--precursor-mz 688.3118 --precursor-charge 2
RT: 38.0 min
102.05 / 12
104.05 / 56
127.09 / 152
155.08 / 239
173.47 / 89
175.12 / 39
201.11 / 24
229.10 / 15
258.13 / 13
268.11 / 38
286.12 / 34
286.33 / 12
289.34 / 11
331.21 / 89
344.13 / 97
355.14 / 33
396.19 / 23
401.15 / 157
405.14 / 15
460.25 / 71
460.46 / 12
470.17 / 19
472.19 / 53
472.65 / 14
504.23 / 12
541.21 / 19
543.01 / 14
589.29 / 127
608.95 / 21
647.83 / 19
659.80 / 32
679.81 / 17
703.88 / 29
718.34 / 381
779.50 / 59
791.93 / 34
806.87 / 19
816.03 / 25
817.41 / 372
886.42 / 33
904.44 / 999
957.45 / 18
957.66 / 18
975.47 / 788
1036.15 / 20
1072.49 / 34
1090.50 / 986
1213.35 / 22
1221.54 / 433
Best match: GPMDASVEEEGVR
Probability: 99%
Competing matches: none
Mods: none | Chemical formula: C55H90N16O23S | Error: +0.4 ppm | Matched intensity: 91% | Backbone bonds with an ion: 11 of 12 | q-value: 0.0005 | From protein: Cystatin-C (CST3, P01034) | Position in protein: 38-50 | Organism: Homo sapiens
Explained peaks:
* 904.44 = y8
* 1090.50 = y10
* 975.47 = y9
* 1221.54 = y11
* 718.34 = y6
* 817.41 = y7
* 155.08 = b2
* 401.15 = b4
* 127.09 = a2
* 589.29 = y5
* 344.13 = int(PMD)
* 331.21 = y3
* 460.25 = y4
* 104.05 = immonium M
* 472.19 = b5
* 175.12 = y1
* 268.11 = b3-18
* 1072.49 = y10-18
* 286.12 = b3
* 886.42 = y8-18
* 659.80 = y12^2+
* 201.11 = int(PM-28)
* 541.21 = b6-18
* 957.45 = y9-18
* 229.10 = int(PM)
* 405.14 = int(MDAS)
* 258.13 = a3
* 102.05 = immonium E

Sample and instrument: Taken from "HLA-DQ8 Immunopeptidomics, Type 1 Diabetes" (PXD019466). Source species: Homo sapiens. Experimental condition: material: B lymphoblastoid cells (EBV-transformed), HLA-DQ8 immunopurified peptides; extract: anti-HLA-DQ immunoaffinity, acid elution. Peptides analyzed as is, no protease digest. The mass spectrometer used for acquisition was Orbitrap Fusion.